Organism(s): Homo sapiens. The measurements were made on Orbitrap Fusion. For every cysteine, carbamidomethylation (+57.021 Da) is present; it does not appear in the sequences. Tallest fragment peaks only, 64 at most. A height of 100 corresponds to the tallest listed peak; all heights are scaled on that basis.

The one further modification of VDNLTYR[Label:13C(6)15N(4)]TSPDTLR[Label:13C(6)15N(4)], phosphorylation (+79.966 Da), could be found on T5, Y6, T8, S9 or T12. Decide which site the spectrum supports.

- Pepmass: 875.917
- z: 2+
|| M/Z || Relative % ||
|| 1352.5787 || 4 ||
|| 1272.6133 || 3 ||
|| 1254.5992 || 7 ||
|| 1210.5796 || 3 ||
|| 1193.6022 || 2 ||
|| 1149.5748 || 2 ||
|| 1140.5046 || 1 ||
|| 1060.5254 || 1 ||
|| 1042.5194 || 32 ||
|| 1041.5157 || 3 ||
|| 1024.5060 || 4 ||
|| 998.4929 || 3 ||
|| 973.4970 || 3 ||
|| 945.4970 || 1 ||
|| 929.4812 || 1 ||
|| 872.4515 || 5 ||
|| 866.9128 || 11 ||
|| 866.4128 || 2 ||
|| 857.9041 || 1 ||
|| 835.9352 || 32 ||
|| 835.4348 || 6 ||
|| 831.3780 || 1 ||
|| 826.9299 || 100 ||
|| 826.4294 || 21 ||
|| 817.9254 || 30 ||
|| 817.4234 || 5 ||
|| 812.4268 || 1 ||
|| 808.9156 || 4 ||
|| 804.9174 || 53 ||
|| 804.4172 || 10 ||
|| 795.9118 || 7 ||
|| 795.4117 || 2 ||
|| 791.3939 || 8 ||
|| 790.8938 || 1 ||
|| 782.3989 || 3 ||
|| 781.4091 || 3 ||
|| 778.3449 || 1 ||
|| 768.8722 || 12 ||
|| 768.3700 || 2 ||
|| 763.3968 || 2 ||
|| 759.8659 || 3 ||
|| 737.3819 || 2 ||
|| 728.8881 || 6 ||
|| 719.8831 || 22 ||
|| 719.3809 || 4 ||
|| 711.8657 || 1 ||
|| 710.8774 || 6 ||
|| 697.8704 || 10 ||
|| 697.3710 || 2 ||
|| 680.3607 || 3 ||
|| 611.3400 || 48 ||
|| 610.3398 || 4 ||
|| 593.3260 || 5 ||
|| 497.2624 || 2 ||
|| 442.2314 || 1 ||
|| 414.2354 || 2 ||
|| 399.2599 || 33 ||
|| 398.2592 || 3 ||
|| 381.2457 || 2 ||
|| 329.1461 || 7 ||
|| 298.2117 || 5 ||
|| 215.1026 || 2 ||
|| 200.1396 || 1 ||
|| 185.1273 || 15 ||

Site: S9. Peptide: VDNLTYR[Label:13C(6)15N(4)]TS[Phospho]PDTLR[Label:13C(6)15N(4)]. y6 at 778.3449 and b8 at 973.4970 can be matched with the modification on S9, but not with it on T8. y6 at 778.3449, b7 at 872.4515 and b8 at 973.4970: consistent with S9, not with Y6. Fits S9, not T12: y3 at 399.2599, y5 at 611.3400 and b11 at 1352.5787.

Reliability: 99%
Peak labels:
826.93 prec-H3PO4++
611.34 y5
399.26 y3
1042.52 b9-H3PO4
719.88 y12-H3PO4++
185.13 y1
768.87 y12++
866.91 prec-H2O++
1254.60 b11-H3PO4
329.15 b3
593.33 y5-H2O
872.45 b7
298.21 y2
1352.58 b11
781.41 y7-H3PO4
680.36 y6-H3PO4
759.87 y12-H2O++
973.50 b8
381.25 y3-H2O
497.26 y4-NH3
215.10 b2
414.24 a4
778.34 y6
442.23 b4
945.50 a8
1140.50 b9